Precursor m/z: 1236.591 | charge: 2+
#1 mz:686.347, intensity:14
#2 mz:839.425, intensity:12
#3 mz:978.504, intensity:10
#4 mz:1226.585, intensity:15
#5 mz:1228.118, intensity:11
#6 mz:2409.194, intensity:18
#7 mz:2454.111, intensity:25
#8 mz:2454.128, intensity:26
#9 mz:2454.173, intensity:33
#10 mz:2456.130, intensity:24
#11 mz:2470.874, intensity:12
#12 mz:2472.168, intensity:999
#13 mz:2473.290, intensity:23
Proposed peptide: QLGGSATAGLESSM[Oxidation]STLAGNFDSVR - 0.60
Observed mass: 2471.167 Da
Assigned peaks: 978.504 (y9+), 686.347 (b8+), 839.425 (b10-NH3+), 2472.168 (prec+)

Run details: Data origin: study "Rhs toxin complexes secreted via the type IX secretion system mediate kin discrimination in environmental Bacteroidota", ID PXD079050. Biological source: Chryseobacterium nematophagum. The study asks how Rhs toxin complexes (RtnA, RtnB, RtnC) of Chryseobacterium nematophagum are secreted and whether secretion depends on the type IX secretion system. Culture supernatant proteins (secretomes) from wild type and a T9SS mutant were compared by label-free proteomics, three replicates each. Sample conditions: material: culture supernatant (secreted proteins); genotype: wild type; time: overnight culture; extract: TCA precipitation. Proteins were proteolysed with trypsin. Recorded on timsTOF HT.